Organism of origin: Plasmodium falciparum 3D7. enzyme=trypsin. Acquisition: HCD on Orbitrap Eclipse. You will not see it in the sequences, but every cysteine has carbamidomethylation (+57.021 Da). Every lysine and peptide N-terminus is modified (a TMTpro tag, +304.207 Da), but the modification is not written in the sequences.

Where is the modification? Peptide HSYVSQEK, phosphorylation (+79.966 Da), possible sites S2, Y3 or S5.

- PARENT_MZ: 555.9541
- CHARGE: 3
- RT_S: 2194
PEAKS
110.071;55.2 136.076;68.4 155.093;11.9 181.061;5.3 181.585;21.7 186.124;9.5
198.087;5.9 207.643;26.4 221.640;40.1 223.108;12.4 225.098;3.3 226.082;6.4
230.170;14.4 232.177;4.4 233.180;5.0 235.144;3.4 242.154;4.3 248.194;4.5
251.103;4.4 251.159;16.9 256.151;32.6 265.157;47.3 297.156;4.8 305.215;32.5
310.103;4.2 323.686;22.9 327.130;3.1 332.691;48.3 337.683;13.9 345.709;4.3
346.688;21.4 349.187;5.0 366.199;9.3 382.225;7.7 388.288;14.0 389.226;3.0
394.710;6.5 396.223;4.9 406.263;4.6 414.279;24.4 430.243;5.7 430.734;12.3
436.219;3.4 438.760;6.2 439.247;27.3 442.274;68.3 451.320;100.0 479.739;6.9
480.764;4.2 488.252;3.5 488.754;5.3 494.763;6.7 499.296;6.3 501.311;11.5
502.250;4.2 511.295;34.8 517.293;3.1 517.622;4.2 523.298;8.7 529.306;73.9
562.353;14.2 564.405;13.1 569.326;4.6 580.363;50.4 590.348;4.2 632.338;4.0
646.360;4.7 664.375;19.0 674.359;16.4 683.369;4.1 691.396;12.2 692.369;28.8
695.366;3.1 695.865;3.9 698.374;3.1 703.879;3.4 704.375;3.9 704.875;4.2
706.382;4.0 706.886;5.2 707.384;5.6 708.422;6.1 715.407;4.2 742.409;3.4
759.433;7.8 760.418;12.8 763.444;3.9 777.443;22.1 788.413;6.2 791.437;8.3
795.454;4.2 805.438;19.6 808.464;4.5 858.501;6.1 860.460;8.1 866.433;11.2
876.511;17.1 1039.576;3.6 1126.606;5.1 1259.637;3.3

b3++ at 346.688, b3+ at 692.369 and b4+ at 791.437 can be explained by S5 but not by Y3. Ion evidence (b2++ at 265.157, b3++ at 346.688 and b3+ at 692.369) fits S5, not S2. S5 bears the modification, and the peptide is HSYVS[Phospho]QEK.

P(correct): 99%
Peak labels: immonium H 110.071, immonium Y 136.076, b1++ 221.640, internal SY-CO 223.108, internal SY 251.103, b2-H2O++ 256.151, b2++ 265.157, tag ion 305.215, b3-H2O++ 337.683, y3-H2O++ 345.709, b3++ 346.688, y4-H3PO4++ 389.226, b4++ 396.223, a1+ 414.279, b5-H3PO4++ 430.734, y5-H3PO4++ 438.760, b1+ 442.274, y1+ 451.320, b6-H3PO4++ 494.763, a2+ 501.311, b2-H2O+ 511.295, p-H3PO4+++ 523.298, b2+ 529.306, y2-H2O+ 562.353, y2+ 580.363, a3+ 664.375, b3-H2O+ 674.359, y3-NH3+ 691.396, b3+ 692.369, y3+ 708.422, a4+ 763.444, y4-H3PO4+ 777.443, b4+ 791.437, b5-H3PO4+ 860.460, y5-H3PO4+ 876.511, y6-H3PO4+ 1039.576, y7-H3PO4+ 1126.606